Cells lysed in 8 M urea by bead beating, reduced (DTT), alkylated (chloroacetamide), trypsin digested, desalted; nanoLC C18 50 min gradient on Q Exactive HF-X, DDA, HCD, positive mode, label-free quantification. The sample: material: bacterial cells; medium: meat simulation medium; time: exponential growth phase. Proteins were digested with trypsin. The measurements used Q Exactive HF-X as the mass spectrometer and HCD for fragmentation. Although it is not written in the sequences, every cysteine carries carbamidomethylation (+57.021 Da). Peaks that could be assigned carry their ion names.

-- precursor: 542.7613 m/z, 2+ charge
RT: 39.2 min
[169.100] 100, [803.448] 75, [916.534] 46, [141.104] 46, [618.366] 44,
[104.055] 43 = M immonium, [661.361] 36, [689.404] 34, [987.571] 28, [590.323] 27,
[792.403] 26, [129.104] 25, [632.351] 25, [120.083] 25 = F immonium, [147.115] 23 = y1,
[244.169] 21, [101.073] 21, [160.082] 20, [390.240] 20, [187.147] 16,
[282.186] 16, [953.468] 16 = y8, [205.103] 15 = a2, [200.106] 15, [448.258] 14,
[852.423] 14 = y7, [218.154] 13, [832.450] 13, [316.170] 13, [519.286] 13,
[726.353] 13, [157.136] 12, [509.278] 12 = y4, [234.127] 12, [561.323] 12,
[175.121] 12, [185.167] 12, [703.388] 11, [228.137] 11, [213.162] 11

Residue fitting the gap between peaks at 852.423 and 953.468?
The difference is 101.045, which corresponds to threonine (T), residue mass 101.048.

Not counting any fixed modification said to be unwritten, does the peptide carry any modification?
No modification to report.

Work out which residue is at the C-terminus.
Lysine, i.e. K.

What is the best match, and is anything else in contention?
MTDDISFQK
Conf.: 0.99

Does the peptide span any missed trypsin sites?
None were missed.

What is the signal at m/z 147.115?
m/z 147.115 corresponds to y1, i.e. the last residue (K), charge 1+.

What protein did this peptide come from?
Mga helix-turn-helix domain-containing protein (CNY62_07820, A0A1D2LYV6, Brochothrix thermosphacta), residues 24 to 32 (shared; other genes: 1).